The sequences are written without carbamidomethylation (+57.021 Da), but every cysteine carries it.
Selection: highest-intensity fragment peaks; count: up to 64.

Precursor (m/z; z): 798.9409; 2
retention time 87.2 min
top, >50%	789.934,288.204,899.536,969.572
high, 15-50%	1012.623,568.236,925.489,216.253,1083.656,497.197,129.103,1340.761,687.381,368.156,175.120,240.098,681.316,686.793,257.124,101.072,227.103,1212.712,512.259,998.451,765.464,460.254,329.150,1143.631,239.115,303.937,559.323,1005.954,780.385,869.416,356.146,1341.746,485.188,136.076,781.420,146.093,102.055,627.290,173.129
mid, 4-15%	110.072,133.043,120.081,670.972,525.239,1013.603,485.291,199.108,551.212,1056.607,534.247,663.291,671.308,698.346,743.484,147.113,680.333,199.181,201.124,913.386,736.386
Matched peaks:
- 101.072: a1
- 102.055: Imm-E
- 175.120: y1
- 239.115: b2-H2O
- 240.098: b2-NH3
- 257.124: b2
- 288.204: y2
- 329.150: int QEA
- 368.156: b3-NH3
- 460.254: y4
- 497.197: b4-NH3
- 559.323: y5
- 568.236: b5-NH3
- 680.333: b6-H2O
- 687.381: y6
- 698.346: b6
- 780.385: b7-NH3
- 789.934: precursor-H2O^2
- 899.536: y8
- 1012.623: y9
- 1083.656: y10
- 1340.761: y12
Ranked matches:
1) QQQEALVLQVGDLR	secure
Mods: none
Monoisotopic mass: 1595.8631 Da
Precursor error: +2.6 ppm
Share of listed intensity explained: 49%
Protein's organism: Mus musculus
Residues the ladder does not order: Q3-E4, V7-L8, G11-D12

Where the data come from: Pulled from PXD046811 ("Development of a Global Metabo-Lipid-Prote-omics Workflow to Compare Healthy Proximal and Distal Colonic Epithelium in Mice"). Species: Mus musculus. Experimental condition: genotype: wild type; health: healthy. The digesting enzyme was trypsin. Fragmentation was carried out by HCD, with Q Exactive HF-X as the instrument.